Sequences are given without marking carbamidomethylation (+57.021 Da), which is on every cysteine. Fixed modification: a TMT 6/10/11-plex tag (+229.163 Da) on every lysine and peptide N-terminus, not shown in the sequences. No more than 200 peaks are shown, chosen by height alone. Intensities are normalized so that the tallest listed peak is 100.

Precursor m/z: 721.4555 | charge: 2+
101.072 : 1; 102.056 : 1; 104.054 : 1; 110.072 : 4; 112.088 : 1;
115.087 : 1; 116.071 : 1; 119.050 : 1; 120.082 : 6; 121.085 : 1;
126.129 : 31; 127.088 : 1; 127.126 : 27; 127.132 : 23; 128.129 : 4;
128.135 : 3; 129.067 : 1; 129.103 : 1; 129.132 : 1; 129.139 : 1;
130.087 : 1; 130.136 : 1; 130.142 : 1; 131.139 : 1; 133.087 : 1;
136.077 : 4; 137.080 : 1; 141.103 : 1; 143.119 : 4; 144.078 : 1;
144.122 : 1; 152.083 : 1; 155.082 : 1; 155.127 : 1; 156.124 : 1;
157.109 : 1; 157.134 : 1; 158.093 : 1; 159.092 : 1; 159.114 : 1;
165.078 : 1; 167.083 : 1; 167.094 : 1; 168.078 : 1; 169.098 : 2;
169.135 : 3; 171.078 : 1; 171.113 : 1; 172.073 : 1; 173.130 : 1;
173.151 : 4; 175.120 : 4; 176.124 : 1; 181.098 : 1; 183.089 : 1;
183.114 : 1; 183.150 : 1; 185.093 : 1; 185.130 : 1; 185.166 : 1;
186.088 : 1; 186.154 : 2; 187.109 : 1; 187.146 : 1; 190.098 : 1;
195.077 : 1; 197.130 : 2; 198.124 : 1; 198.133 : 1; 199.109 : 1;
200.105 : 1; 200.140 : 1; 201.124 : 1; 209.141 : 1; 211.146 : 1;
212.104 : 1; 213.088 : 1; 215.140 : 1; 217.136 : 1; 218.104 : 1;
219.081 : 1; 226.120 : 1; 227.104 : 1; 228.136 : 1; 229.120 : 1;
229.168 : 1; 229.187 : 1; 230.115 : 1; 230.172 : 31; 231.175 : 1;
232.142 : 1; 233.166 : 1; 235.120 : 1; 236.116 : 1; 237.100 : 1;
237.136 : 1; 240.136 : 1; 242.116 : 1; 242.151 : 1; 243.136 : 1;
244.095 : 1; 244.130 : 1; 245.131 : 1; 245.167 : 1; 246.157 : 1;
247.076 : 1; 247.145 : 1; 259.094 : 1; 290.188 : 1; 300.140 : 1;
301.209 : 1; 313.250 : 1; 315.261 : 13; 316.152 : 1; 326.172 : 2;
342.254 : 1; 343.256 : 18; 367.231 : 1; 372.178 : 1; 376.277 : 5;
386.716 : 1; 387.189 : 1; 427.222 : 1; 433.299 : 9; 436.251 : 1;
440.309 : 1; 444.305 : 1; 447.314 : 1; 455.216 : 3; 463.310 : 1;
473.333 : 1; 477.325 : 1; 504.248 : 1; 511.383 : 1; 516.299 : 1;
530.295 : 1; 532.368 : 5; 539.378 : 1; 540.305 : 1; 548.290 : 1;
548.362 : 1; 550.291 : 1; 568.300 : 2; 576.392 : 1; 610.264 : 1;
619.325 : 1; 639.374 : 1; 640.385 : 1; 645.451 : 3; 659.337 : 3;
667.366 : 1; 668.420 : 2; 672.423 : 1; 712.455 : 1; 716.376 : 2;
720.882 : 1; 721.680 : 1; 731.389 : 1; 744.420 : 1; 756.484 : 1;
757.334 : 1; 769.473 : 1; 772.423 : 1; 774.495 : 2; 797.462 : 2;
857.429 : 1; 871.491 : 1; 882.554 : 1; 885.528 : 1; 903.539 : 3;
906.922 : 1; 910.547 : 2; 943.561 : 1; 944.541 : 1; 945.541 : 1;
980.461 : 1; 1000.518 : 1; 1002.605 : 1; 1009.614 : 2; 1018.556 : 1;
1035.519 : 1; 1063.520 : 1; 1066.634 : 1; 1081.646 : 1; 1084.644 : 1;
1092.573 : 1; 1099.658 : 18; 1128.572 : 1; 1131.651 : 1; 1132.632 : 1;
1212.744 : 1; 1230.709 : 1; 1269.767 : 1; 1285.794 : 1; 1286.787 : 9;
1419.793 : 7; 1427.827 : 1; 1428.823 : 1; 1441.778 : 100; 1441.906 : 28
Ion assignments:
y(1) 376.277
y(2) 433.299
y(3) 532.368
y(4) 645.451
y(5) 774.495
y(6) 903.539
y(7) 1002.605
y(8) 1099.658
b(1) 343.256
b(2) 440.309
b(3) 539.378
b(4) 668.420
b(5) 797.462
b(6) 910.547
b(7) 1009.614
b(8) 1066.634
y(5)-H2O 756.484
y(6)-H2O 885.528
y(8)-H2O 1081.646
a(1) 315.261
a(3) 511.383
a(5) 769.473
a(6) 882.554
precursor-H2O++ 712.455
precursor 1441.906
PVE internal 326.172
EEL internal 372.178
PVEE internal 455.216
PVEEL internal 568.300
PVEELV internal 667.366
immonium E 102.056
intact tag 230.172
tag reporter 126.129
tag reporter 127.126
tag reporter 127.132
tag reporter 128.129
tag reporter 128.135
tag reporter 129.132
tag reporter 129.139
tag reporter 130.136
tag reporter 130.142
tag reporter 131.139
intact tag isotope 231.175
Sequence: LPVEELVGK - very strong
Modified residues: only the fixed ones; Chemical formula: C61[13C]8H118N12[15N]2O18; Theoretical neutral mass: 1440.8958 Da; Share of listed intensity explained: 53%; Backbone bonds with an ion: 8 of 8; Source protein: DNA gyrase subunit B (gyrB, Q0KFR6); Residues: 375-383; Organism: Cupriavidus necator; Measured neutral mass: 1440.896 Da; Residues whose order the peaks leave open: none

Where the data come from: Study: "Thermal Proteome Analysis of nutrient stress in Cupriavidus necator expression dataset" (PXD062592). Organism: Cupriavidus necator H16. The sample: strain: H16; material: cells. Proteins were subjected to digestion with trypsin. Acquisition was done on Q Exactive. Multiply charged fragments may be listed at their singly charged m/z, since the data were charge-deconvoluted.